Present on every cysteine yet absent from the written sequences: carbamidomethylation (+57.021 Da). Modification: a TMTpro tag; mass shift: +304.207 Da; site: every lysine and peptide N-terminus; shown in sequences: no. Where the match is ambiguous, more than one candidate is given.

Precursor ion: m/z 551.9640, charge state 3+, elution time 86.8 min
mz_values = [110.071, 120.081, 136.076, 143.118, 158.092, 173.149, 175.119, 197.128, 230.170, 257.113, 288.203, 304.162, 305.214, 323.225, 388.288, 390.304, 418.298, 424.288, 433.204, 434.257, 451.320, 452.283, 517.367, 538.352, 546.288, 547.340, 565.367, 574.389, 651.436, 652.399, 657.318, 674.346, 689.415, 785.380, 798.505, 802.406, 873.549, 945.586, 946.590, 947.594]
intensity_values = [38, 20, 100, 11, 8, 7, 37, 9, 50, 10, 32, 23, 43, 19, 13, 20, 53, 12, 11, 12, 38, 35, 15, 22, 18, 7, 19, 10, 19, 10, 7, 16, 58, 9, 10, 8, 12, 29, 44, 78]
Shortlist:
- IVGDYQQLEER, very high
Molecular formula: C66[13C]7H117N17[15N]2O24
Calculated monoisotopic mass: 1652.8694 Da
Precursor error: +0.4 ppm
Intensity explained: 44%
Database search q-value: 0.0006
Protein match: Golgin subfamily B member 1 (GOLGB1, Q14789)
Taxon: Homo sapiens
Precursor neutral mass: 1652.870 Da
Order not fixed by the main ion series: none
Marked peaks: [(136.076, "imm. Y"), (689.415, "b4"), (418.298, "b1"), (305.214, "cleaved tag"), (175.119, "y1"), (304.162, "y2"), (390.304, "a1"), (546.288, "y4"), (674.346, "y5"), (517.367, "b2"), (433.204, "y3"), (574.389, "b3"), (785.380, "y6-NH3"), (158.092, "y1-NH3"), (802.406, "y6"), (657.318, "y5-NH3")]

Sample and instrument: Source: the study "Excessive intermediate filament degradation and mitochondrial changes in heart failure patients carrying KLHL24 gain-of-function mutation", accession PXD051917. This sample is of Homo sapiens origin. Protease for the digest: trypsin. Spectra were recorded on Orbitrap Exploris 480 using HCD fragmentation.